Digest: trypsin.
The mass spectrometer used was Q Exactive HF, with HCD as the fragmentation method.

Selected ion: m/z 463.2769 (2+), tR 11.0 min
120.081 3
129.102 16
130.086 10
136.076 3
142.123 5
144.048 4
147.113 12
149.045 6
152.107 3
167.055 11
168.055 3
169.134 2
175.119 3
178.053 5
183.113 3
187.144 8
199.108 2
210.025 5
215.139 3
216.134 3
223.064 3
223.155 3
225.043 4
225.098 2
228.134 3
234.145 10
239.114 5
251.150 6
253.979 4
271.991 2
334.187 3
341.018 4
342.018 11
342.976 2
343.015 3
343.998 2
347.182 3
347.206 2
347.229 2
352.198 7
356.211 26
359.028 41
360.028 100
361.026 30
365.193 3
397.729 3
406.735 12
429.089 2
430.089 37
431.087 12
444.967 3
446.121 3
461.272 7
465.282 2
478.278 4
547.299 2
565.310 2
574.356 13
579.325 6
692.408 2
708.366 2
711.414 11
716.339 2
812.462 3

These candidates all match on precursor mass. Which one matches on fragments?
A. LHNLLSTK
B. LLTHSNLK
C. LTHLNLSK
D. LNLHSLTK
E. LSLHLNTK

Option C, LTHLNLSK. Count of matched b and y ions: 6 for A, 5 for B, 14 for C, 6 for D and 3 for E.

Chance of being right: 99%
Fragment matches: 356.211 (y6(2+)), 129.102 (y1-H2O), 574.356 (y5), 147.113 (y1), 406.735 (y7(2+)), 711.414 (y6), 234.145 (y2), 130.086 (y1-NH3), 187.144 (a2), 461.272 (y4), 352.198 (b3), 579.325 (b5), 478.278 (HLNL internal), 812.462 (y7), 334.187 (b3-H2O), 365.193 (HLN internal), 215.139 (b2), 216.134 (y2-H2O), 397.729 (y7-H2O(2+)), 347.229 (y3), 347.206 (y6-H2O(2+)), 692.408 (b6), 465.282 (b4)